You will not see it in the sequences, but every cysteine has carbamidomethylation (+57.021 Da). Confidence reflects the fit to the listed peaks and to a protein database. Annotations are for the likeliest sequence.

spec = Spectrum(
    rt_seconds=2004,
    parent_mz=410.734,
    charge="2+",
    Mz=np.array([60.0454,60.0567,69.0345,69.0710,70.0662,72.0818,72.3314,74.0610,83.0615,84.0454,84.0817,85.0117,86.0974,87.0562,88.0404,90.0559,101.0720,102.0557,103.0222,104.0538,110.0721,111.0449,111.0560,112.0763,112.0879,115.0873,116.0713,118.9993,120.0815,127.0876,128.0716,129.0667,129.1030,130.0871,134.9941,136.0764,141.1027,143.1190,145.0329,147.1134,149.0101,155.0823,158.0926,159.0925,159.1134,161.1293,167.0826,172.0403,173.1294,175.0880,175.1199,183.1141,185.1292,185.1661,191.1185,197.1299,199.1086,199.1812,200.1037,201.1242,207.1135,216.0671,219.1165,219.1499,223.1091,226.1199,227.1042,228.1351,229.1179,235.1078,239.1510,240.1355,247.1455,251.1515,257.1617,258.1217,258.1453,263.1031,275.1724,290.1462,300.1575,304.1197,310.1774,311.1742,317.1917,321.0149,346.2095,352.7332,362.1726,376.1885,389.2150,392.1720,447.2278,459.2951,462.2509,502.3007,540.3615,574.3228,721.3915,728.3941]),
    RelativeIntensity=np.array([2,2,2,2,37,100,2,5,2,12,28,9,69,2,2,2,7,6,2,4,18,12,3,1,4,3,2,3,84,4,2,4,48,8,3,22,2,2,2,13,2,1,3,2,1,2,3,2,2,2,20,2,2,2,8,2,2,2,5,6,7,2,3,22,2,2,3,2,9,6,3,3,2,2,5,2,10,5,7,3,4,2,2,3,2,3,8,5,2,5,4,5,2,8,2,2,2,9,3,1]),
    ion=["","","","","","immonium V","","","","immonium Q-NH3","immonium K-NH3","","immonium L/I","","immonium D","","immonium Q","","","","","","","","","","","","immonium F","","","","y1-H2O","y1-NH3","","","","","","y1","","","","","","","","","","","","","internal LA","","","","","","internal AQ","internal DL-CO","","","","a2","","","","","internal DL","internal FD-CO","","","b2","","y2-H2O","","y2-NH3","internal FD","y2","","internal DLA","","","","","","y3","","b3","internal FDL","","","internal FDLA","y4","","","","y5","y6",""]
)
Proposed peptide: VFDLAQK (confidence 0.99)
Modified residues: none
Chemical formula: C38H61N9O11
Cleavages seen: 6 of 6
Precursor neutral mass: 819.453 Da
Stretches of unproven order: none

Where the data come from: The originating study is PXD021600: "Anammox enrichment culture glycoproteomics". The study's record names Candidatus Kuenenia stuttgartensis and Candidatus Brocadia sapporoensis. Recorded for this sample: material: enrichment culture biomass. Peptides were produced with trypsin as the protease. The measurements used Q Exactive as the mass spectrometer and HCD for fragmentation.